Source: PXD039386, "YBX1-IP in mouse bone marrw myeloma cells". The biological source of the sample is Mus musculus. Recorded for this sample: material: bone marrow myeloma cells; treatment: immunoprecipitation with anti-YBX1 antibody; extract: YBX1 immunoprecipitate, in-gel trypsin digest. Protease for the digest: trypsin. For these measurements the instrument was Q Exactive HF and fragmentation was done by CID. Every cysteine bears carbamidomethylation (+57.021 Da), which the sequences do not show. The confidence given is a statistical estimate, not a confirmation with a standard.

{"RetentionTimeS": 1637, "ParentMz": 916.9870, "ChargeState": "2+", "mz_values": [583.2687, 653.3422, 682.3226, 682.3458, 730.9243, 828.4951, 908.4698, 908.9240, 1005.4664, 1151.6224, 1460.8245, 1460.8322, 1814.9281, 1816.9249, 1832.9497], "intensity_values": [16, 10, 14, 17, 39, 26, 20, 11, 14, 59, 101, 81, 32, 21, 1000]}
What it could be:
1) DQEPLVGHESPITLAAR (confidence 90%)
Theoretical neutral mass: 1831.9428 Da
Error: +9.1 ppm
Observed mass: 1831.959 Da
Residues the ladder does not order: D1-E3, P4-L5, G7-E9, S10-R17
Identified fragments: 583.2687 b5 | 682.3458 b6 | 730.9243 y14++ | 828.4951 y8 | 908.4698 prec-NH3++ | 1005.4664 b9 | 1151.6224 y11 | 1460.8245 y14 | 1832.9497 prec